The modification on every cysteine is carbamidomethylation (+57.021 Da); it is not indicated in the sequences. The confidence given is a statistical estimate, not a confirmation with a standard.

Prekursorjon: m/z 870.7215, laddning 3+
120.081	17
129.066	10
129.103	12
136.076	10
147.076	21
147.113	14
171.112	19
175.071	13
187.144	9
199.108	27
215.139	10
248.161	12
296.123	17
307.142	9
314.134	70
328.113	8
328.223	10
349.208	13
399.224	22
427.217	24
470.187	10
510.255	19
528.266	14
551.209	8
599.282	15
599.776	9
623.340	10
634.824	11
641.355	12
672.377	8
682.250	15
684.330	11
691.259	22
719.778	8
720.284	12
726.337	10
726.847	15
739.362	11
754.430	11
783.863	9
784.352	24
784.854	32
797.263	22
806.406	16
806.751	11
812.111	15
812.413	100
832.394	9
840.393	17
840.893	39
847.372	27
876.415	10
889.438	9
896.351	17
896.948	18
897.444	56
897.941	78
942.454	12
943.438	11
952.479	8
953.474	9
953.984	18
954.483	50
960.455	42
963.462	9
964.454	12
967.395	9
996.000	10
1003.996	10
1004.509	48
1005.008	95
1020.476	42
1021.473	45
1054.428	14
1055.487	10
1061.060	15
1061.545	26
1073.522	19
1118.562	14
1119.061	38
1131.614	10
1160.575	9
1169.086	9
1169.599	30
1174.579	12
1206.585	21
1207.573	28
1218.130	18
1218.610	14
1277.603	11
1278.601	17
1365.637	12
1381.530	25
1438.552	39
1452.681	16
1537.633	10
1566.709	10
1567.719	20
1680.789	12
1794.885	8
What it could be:
1) QICPFGSGIIVGPDDSAVDMDECK: 0.99
Modified residues: only the fixed ones
Elemental formula: C109H172N28O40S3
Precursor error: -0.8 ppm
Bond coverage: 12 of 23
Protein match: Fibrillin-1 (Fbn1, A6HPX0)
Species: Rattus norvegicus
Precursor neutral mass: 2609.143 Da
Explained peaks:
- 120.08: imm(F)
- 129.10: y1-H2O
- 147.11: y1
- 307.14: y2
- 551.21: y4
- 682.25: y5
- 691.26: y12 2+
- 719.78: y13 2+
- 720.28: y13 2+ 13C
- 847.37: b8
- 896.35: y7
- 942.45: b9-H2O
- 943.44: b9-NH3
- 960.46: b9
- 967.40: y8
- 1054.43: y9
- 1381.53: y12
- 1438.55: y13
- 1537.63: y14

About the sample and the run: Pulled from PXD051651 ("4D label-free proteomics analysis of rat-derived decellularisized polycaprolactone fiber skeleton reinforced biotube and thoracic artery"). Material from Rattus norvegicus was analysed. The sample: material: decellularized polycaprolactone fiber reinforced biotube. Protease used: trypsin. How were the spectra acquired? On Orbitrap Fusion, using HCD.